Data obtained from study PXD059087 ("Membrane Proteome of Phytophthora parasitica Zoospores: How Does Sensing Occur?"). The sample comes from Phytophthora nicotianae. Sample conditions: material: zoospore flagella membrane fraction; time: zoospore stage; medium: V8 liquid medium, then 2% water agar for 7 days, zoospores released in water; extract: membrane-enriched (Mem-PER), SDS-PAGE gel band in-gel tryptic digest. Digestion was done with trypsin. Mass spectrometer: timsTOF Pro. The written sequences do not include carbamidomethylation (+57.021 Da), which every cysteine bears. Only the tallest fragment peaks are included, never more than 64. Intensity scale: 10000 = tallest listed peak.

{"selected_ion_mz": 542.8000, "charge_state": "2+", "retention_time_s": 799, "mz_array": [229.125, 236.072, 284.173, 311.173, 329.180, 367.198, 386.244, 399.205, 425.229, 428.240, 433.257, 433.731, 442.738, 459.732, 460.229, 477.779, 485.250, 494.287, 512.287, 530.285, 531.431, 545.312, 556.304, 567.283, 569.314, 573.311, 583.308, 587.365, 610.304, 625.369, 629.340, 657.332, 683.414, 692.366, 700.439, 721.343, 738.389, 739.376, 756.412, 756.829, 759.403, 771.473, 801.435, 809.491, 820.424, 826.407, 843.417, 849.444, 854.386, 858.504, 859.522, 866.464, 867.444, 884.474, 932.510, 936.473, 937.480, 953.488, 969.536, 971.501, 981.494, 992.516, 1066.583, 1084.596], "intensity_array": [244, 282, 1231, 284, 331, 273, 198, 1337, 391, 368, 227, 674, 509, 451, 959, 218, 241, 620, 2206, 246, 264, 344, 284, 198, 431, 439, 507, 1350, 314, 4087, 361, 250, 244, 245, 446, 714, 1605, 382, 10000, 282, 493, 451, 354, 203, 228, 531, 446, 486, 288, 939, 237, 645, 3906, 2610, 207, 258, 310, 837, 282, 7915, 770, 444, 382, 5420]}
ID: LSQMILDHK
How sure: 99%
Alternative assignments: nothing close
PTMs: none | Explained intensity: 74% | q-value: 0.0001 | Order not fixed by the main ion series: H8-K9
Peak assignments: y_2 at 284.17, b_3-H2O at 311.17, b_3 at 329.18, y_3 at 399.21, y_7-H2O²⁺ at 433.73, y_7²⁺ at 442.74, b_4 at 460.23, y_4 at 512.29, a_5 at 545.31, b_5 at 573.31, y_5 at 625.37, y_6-H2O at 738.39, y_6-NH3 at 739.38, y_6 at 756.41, b_7 at 801.44, y_7-H2O at 866.46, y_7-NH3 at 867.44, y_7 at 884.47, y_8-H2O at 953.49, y_8 at 971.50, precursor at 1084.60